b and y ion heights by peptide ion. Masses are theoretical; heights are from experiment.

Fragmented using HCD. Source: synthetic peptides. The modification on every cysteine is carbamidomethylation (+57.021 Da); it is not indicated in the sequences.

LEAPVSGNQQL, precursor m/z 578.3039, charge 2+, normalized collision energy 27
picco 132.102 int. 16.0 y_1+; picco 243.134 int. 100.0 b_2+; picco 260.160 int. 20.0 y_2+;
picco 314.171 int. 54.0 b_3+; picco 388.219 int. 4.0 y_3+; picco 411.224 int. 10.0 b_4+;
picco 502.262 int. 3.0 y_4+; picco 510.292 int. 47.0 b_5+; picco 559.283 int. 6.0 y_5+;
picco 597.324 int. 14.0 b_6+; picco 646.315 int. 29.0 y_6+; picco 745.384 int. 2.0 y_7+;
picco 768.389 int. 10.0 b_8+; picco 842.437 int. 46.0 y_8+; picco 896.447 int. 28.0 b_9+;
picco 913.474 int. 13.0 y_9+; picco 1024.506 int. 10.0 b_10+

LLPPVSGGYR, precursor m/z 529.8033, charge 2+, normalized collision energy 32
picco 227.175 int. 3.0 b_2+; picco 368.193 int. 15.0 y_7++; picco 416.719 int. 100.0 y_8++;
picco 539.257 int. 6.0 y_5+; picco 638.326 int. 4.0 y_6+; picco 735.378 int. 15.0 y_7+;
picco 832.431 int. 13.0 y_8+

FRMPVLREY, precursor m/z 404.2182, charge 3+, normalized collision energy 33
picco 152.592 int. 1.0 b_2++; picco 182.081 int. 8.0 y_1+; picco 218.112 int. 14.0 b_3++;
picco 266.639 int. 1.0 b_4++; picco 304.177 int. 55.0 b_2+; picco 311.124 int. 2.0 y_2+;
picco 388.719 int. 2.0 y_6++; picco 435.217 int. 66.0 b_3+; picco 450.765 int. 3.0 b_7++;
picco 467.225 int. 21.0 y_3+; picco 532.270 int. 4.0 b_4+; picco 580.309 int. 100.0 y_4+;
picco 631.338 int. 8.0 b_5+; picco 679.377 int. 13.0 y_5+; picco 776.430 int. 9.0 y_6+

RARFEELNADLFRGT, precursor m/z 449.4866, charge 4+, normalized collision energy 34
picco 120.066 int. 2.0 y_1+; picco 192.627 int. 1.0 b_3++; picco 266.161 int. 2.0 b_4++;
picco 297.174 int. 3.0 y_5++; picco 330.682 int. 13.0 b_5++; picco 333.188 int. 20.0 y_3+;
picco 395.204 int. 70.0 b_6++; picco 451.746 int. 33.0 b_7++; picco 480.257 int. 82.0 y_4+;
picco 508.767 int. 100.0 b_8++; picco 544.286 int. 20.0 b_9++; picco 593.341 int. 34.0 y_5+;
picco 601.799 int. 67.0 b_10++; picco 708.367 int. 15.0 y_6+; picco 779.405 int. 2.0 y_7+;
picco 789.400 int. 2.0 b_6+

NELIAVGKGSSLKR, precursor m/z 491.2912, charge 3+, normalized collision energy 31
picco 175.119 int. 10.0 y_1+; picco 244.093 int. 45.0 b_2+; picco 303.214 int. 1.0 y_2+;
picco 324.195 int. 4.0 y_6++; picco 357.177 int. 29.0 b_3+; picco 388.243 int. 4.0 y_7++;
picco 416.298 int. 1.0 y_3+; picco 416.754 int. 29.0 y_8++; picco 466.288 int. 36.0 y_9++;
picco 470.261 int. 2.0 b_4+; picco 501.806 int. 100.0 y_10++; picco 503.330 int. 2.0 y_4+;
picco 541.298 int. 1.0 b_5+; picco 558.348 int. 88.0 y_11++; picco 590.362 int. 4.0 y_5+;
picco 614.890 int. 82.0 y_12++; picco 647.383 int. 24.0 y_6+; picco 679.412 int. 10.0 y_13++;
picco 775.478 int. 4.0 y_7+; picco 832.500 int. 18.0 y_8+; picco 931.568 int. 4.0 y_9+;
picco 1002.605 int. 5.0 y_10+

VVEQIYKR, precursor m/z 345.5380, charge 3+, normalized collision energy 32
picco 175.119 int. 100.0 y_1+; picco 199.144 int. 5.0 b_2+; picco 233.642 int. 4.0 y_3++;
picco 290.184 int. 2.0 y_4++; picco 303.214 int. 29.0 y_2+; picco 354.214 int. 4.0 y_5++;
picco 418.735 int. 4.0 y_6++; picco 466.277 int. 91.0 y_3+; picco 468.269 int. 4.0 y_7++;
picco 579.361 int. 75.0 y_4+; picco 707.420 int. 59.0 y_5+; picco 836.462 int. 35.0 y_6+